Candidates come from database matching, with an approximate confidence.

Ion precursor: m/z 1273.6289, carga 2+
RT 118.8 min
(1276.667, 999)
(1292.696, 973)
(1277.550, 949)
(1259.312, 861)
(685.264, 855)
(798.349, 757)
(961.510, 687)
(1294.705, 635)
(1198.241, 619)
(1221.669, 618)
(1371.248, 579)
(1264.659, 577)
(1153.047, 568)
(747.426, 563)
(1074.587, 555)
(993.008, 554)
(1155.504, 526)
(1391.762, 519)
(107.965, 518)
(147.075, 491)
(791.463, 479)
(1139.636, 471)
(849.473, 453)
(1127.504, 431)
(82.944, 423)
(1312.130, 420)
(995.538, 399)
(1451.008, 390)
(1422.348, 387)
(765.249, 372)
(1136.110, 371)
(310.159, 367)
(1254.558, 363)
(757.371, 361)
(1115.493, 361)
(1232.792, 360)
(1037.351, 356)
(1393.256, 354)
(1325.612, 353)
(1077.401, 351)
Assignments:
mz,ion
685.264,b6
798.349,b7
961.510,y9
1074.587,y10
1127.504,a10
1155.504,b10
1221.669,y11
1254.558,b11
1292.696,y12
1325.612,b12
1391.762,y13
Shortlist:
1. DLPDEDIEDIVAFLNGLTGQFPK, probability 90%
Elemental formula: C115H176N26O39; Monoisotopic mass: 2545.2588 Da; Error: -6.1 ppm; Explained intensity: 31%; Order not shown by the fragments: D1-D6, E8-I10, N15-K23

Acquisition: This one is from Methylotuvimicrobium alcaliphilum 20Z. Sample details: material: cells; medium: Pi medium with methane. Peptides were generated by digestion with trypsin. The peptides were measured on 6550 iFunnel Q-TOF LC/MS.